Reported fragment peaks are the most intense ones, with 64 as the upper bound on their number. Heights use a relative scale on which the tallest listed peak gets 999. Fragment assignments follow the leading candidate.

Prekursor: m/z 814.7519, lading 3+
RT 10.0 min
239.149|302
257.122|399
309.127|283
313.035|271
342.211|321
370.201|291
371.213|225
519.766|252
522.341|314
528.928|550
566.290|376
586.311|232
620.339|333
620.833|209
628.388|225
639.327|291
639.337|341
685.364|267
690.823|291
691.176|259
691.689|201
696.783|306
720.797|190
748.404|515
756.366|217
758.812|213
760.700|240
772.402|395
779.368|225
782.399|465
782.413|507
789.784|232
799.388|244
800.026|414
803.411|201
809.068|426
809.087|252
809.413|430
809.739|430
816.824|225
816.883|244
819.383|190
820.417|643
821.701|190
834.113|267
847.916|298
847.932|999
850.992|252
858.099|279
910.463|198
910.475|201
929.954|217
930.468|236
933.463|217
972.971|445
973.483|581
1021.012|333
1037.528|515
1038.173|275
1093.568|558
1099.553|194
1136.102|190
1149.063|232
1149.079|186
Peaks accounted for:
m/z 257.12: b3
m/z 342.21: a4
m/z 370.20: b4
m/z 519.77: y9++
m/z 586.31: b11-H2O++
m/z 748.40: b7
m/z 782.40: y7
m/z 809.07: precursor-NH3+++
m/z 847.93: y15++
m/z 910.46: y8
m/z 933.46: b9
m/z 972.97: y17++
m/z 1093.57: y19++
m/z 1149.08: y20-NH3++
Suggested sequence: GAQLKSYGQQKSQQQSSFSQVK
Est. probability: 0.90
Lower-ranked matches: -
Modified residues: none; Chemical formula: C104H168N32O36; Monoisotopic mass: 2441.2299 Da; Mass error: +1.6 ppm; Bond coverage: 8 of 21; Neutral mass: 2441.234 Da; Residues whose order the peaks leave open: G1-Q3, S6-Y7, G8-Q9, Q10-Q13, S16-K22

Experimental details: The sample was obtained from Mus musculus. Recorded for this sample: material: muscle; extract: endogenous peptide extract. Take into account that no protease digestion was applied to these peptides. Run on timsTOF HT.